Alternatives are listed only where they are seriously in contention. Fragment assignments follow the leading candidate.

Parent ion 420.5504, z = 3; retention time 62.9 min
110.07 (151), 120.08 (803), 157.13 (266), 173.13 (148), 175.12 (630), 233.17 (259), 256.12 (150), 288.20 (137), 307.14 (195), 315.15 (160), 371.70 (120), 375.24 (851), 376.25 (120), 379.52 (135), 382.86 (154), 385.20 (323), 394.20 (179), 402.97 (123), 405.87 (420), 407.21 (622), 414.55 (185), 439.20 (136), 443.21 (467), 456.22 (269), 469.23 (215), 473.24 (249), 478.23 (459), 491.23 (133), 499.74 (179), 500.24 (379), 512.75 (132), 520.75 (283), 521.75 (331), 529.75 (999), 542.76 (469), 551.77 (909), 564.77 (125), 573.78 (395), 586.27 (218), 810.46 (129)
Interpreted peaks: y3+ at 375.24, imm F at 120.08, y1+ at 175.12, y10++ at 573.78, y9++ at 500.24, a2+ at 233.17, prec-H2O+++ at 414.55, y10+++ at 382.86, y2+ at 288.20, y10-H2O++ at 564.77
ID: LFGVTTLDSIR plus a calcium ion in place of two protons (+37.947 Da), site not determined
Assignment confidence: 0.90
Protein match: Malate dehydrogenase, mitochondrial (MDH1, P17505)
Position in protein: 161-171
Precursor neutral mass: 1258.629 Da

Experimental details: This one is from Saccharomyces cerevisiae. Experimental condition: material: mitochondria; genotype: wild type; method: Orbitrap Exploris 480, DDA positive mode. Digestion: trypsin. How were the ions fragmented? By HCD.